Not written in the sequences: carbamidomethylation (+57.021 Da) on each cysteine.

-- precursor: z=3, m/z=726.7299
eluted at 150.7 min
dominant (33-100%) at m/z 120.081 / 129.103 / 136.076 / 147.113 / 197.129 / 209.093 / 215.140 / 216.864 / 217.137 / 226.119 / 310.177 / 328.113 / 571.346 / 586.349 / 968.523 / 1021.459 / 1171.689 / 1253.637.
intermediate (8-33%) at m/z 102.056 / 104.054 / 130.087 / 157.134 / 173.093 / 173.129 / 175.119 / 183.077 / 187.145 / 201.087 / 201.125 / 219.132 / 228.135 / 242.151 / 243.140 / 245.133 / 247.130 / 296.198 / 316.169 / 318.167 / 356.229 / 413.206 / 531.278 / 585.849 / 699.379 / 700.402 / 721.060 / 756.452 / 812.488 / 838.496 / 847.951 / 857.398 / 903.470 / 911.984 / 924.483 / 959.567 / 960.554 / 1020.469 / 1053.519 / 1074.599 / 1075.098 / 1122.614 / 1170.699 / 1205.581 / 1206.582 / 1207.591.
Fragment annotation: y1 +K 147.11; y2 +Y 310.18; y7 924.48; y8 +E 1053.52; y10 +SI 1253.64; y14²⁺ 847.95; y15²⁺ +Q 911.98; y16²⁺ +L 968.52; b3 +NKL 356.23; b6 +QSQ 699.38; y1-H2O 129.10; y1-NH3 130.09; y15-NH3²⁺ 903.47; b2-NH3 226.12; precursor-NH3³⁺ 721.06; immonium E 102.06; immonium Y 136.08
Candidate: NKLQSQLLSIEKEVEEYK
Conf.: 99%
Competing matches: none
Modified residues: none; Molecular formula: C96H160N24O33; Calculated monoisotopic mass: 2177.1580 Da; Error: +4.5 ppm; Share of listed intensity explained: 34%; Cleavages seen: 9 of 17; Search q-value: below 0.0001; Residues the ladder does not order: N1-K2, S5-Q6, S9-I10, K12-E16
Probably co-isolated: EAEYFQLPDLVK/2 at m/z 726.38, with b2 201.09; y5 571.35; y7 812.49; y8 959.57; b10 1206.58

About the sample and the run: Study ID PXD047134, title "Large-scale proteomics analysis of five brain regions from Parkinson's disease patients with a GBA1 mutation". The biological material was derived from Homo sapiens. Sample conditions: material: brain tissue; clinical group: idiopathic Parkinson's disease. Proteins were digested with trypsin. Instrument = Q Exactive HF; fragmentation = HCD.